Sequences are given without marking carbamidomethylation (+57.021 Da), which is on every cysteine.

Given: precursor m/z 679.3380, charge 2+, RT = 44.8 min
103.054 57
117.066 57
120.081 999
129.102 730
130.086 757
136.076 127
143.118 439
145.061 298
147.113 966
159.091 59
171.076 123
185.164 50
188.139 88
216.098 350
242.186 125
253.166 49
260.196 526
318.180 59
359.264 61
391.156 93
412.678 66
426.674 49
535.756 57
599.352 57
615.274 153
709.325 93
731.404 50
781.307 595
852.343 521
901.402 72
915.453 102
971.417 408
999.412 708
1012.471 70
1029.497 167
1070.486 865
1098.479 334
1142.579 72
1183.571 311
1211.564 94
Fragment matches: 147.113 = y1 +K; 260.196 = y2 +L; 359.264 = y3 +V; 915.453 = y8; 1029.497 = y9 +N; 1142.579 = y10 +L; 145.061 = b2 +SG; 216.098 = b3 +A; 781.307 = b8; 852.343 = b9 +A; 999.412 = b10 +F; 1098.479 = b11 +V; 1211.564 = b12 +L; 129.102 = y1-H2O; 130.086 = y1-NH3; 242.186 = y2-H2O; 1012.471 = y9-NH3; 117.066 = a2; 971.417 = a10; 1070.486 = a11; 1183.571 = a12; 318.180 = int. AFV; 120.081 = immonium F
Top candidate: SGALNSNDAFVLK and a sodium ion in place of a proton (+21.982 Da), position not fixed by the fragments - very likely
Observed mass: 1356.661 Da

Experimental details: Taxonomy: Mus musculus. Sample conditions: strain: CD1; material: plasma; extract: heparin-bound fraction; health: normal pancreas. Protease used: trypsin. The data come from Q Exactive.